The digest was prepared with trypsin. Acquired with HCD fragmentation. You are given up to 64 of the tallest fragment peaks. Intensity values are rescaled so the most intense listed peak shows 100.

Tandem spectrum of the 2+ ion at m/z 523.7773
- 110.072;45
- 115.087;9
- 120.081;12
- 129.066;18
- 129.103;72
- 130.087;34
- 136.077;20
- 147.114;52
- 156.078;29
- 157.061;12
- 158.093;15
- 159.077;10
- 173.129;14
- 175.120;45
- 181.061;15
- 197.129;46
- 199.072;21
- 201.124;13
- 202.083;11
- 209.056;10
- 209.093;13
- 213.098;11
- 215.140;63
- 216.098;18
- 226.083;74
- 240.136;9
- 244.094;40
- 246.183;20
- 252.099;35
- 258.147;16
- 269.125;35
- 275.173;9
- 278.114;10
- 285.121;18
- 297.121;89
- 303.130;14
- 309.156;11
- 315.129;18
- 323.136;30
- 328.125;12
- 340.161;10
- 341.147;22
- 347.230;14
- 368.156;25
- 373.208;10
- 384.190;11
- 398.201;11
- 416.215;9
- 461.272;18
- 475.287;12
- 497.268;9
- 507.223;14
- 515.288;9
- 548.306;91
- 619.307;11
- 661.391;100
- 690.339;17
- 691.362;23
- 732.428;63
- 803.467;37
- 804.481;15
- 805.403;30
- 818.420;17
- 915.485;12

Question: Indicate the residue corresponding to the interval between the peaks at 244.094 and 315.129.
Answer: Gap of 71.035 observed, consistent with residue mass 71.037 for alanine (A).

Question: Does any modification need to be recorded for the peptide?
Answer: No, none.

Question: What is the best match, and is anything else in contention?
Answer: ENAALSNTVK [99%]

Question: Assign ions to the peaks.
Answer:
y1-H2O 129.103
y1-NH3 130.087
y1 147.114
internal LS-CO 173.129
internal LS 201.124
internal SN 202.083
a2 216.098
b2-H2O 226.083
b2 244.094
y2 246.183
internal SNT-H2O 285.121
b3-H2O 297.121
internal SNT 303.130
b3 315.129
y3 347.230
b4-H2O 368.156
internal LSNT 416.215
y4 461.272
y5 548.306
y6 661.391
y7 732.428
y8 803.467

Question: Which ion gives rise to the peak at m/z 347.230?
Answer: The annotation at m/z 347.230 is y3, which stands for the last 3 residues (TVK), charge 1+.

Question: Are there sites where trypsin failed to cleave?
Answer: No missed sites.

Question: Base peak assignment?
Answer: m/z 661.391 = y6; the last 6 residues (LSNTVK), charge 1+.